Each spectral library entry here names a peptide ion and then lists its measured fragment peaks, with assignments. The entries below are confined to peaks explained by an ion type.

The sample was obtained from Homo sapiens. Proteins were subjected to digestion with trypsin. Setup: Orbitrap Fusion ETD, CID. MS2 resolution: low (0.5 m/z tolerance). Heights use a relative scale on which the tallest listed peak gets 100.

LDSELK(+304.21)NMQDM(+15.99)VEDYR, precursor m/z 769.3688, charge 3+
338.2 100 y2
453.3 21 y3
582.4 34 y4
618.3 49 b8^2
681.3 27 y5
682.4 33 b9^2
731.0 22 b10-18^2
739.9 29 b10^2
863.4 25 b12^2
874.9 33 y11^2
931.4 22 y12^2
943.3 59 y7
944.4 33 y7 isotope
984.9 81 b14^2
1071.5 90 y8
1072.4 52 y8 isotope
Estimated probability: 99%

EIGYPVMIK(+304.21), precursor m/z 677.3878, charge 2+
435.2 14 a4
445.1 10 b4-18
446.3 30 y5^2
451.3 15 y1
463.2 21 b4
556.3 10 y7^2
564.4 8 y2
641.3 10 b6-18
659.4 87 b6
668.4 39 precursor-18^2
695.5 17 y3
696.5 5 y3 isotope
790.4 4 b7
891.6 100 y5
892.6 40 y5 isotope
903.4 5 b8
1094.7 9 y7-17
Estimated probability: 95%

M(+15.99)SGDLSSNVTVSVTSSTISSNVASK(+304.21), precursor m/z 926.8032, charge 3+
451.3 7 y1
538.4 20 y2
539.4 8 y2 isotope
609.4 37 y3
610.4 9 y3 isotope
708.4 10 y4
808.4 5 b8
822.4 13 y5
826.4 9 b17-18^2
882.9 24 b18-18^2
890.4 7 b9-17
891.5 9 y6-18
892.4 6 y6-18 isotope
907.4 14 b9
909.5 100 y6
910.4 17 y6 isotope
996.6 19 y7
997.5 10 y7 isotope
1086.0 27 b22^2
1089.5 8 b11-18
1090.5 8 b11-17
1107.6 35 b11
1108.5 18 b11 isotope
1279.7 4 y10-18
Estimated probability: 99%